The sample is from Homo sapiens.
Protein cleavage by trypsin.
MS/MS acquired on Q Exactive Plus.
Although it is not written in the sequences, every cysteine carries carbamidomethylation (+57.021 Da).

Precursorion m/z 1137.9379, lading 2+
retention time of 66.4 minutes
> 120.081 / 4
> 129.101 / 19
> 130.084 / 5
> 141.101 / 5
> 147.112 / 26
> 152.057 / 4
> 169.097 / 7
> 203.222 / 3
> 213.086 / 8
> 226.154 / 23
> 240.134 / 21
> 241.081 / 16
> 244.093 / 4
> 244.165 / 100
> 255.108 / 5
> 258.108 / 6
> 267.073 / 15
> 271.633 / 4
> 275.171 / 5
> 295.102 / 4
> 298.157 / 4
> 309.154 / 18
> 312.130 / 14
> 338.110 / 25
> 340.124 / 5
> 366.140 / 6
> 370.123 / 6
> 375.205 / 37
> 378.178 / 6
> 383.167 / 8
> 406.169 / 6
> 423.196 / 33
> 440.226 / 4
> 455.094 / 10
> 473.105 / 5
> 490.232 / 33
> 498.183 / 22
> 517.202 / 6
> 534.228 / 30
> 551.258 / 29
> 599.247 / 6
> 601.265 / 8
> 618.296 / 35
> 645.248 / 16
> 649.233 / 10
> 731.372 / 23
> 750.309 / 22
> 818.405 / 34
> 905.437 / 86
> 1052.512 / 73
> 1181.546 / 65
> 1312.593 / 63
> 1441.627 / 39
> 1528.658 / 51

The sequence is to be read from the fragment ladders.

With a charge of 2+, the precursor at m/z 1137.9379 amounts to 2273.861 Da as a neutral molecule.

The y-ion series, read from the C-terminus, with a start of 19.018 (water plus a proton):
y1 147.112: +128.094 = K
y2 244.165: +97.053 = P
y3 375.205: +131.040 = M
y4 490.232: +115.027 = D
y5 618.296: +128.064 = Q
y6 731.372: +113.076 = L/I
y7 818.405: +87.033 = S
y8 905.437: +87.032 = S
y9 1052.512: +147.075 = F
y10 1181.546: +129.034 = E
y11 1312.593: +131.047 = M
y12 1441.627: +129.034 = E
y13 1528.658: +87.031 = S
Mass difference, last y ion to MH+: 746.21 = an unresolved gap

b ions in order from the N-terminus, measured from a proton (1.007):
b? 267.073: +266.066 = an unresolved gap
b? 338.110: +71.037 = A

b 338.110 plus y 1528.658 differs from the neutral mass plus two protons by 409.11 = an unresolved gap

Result: {266.066}A{409.11}SEMEFSSLQDMPK, incomplete where a mass is shown. Mass does not tell L from I, so L stands for either.

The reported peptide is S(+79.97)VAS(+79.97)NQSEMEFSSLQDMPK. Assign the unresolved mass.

266.066 Da is S(+79.97)V, whose residues add up to 266.067.
409.11 Da is S(+79.97)NQ, whose residues add up to 409.100.
The peptide's calculated mass is 2273.862 Da.

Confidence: firm, 99%
Explained peaks: 147.112 -> y1 | 244.165 -> y2 | 375.205 -> y3 | 490.232 -> y4 | 618.296 -> y5 | 731.372 -> y6 | 818.405 -> y7 | 905.437 -> y8 | 1052.512 -> y9 | 1181.546 -> y10 | 1312.593 -> y11 | 1441.627 -> y12 | 1528.658 -> y13 | 267.073 -> b2 | 338.110 -> b3 | 129.101 -> y1-H2O | 130.084 -> y1-NH3 | 226.154 -> y2-H2O | 601.265 -> y5-NH3 | 169.097 -> b2-H3PO4 | 240.134 -> b3-H3PO4 | 649.233 -> b6-H3PO4 | 244.093 -> int(QD) | 120.081 -> immonium F